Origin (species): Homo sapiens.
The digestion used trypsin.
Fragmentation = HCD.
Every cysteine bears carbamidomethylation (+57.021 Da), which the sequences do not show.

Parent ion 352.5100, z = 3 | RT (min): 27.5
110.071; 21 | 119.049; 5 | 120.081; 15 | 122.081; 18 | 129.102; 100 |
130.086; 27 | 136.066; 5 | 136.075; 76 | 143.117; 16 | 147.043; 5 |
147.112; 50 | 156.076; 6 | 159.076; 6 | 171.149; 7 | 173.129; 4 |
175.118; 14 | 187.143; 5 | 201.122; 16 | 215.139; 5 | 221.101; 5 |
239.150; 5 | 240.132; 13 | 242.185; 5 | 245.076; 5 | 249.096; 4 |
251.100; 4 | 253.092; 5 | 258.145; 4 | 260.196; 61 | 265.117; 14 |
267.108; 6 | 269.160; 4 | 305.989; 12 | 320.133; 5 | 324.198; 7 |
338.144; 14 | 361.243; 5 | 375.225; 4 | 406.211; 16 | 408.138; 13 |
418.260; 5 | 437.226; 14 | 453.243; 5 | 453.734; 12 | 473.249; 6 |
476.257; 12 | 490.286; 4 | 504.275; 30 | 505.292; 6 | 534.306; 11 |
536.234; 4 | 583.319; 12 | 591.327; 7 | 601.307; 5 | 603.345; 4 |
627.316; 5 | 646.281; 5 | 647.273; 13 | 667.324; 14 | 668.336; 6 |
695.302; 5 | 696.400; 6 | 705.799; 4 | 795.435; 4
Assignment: MQKYEDIK selected as M+1 - 70%; else MQ[Deamidated]KYEDIK - 20%
Deamidation and a 13C precursor both add about 1 Da.
Measured neutral mass: 1054.508 Da (M+1 peak)
Fragment matches under the best match:
129.102,y1-H2O
130.086,y1-NH3
136.075,Y immonium
147.112,y1
242.185,y2-H2O
260.196,y2
375.225,y3
408.138,internal YED
453.243,y7-H2O^2
453.734,y7-NH3^2
504.275,y4
536.234,internal KYED
667.324,y5
795.435,y6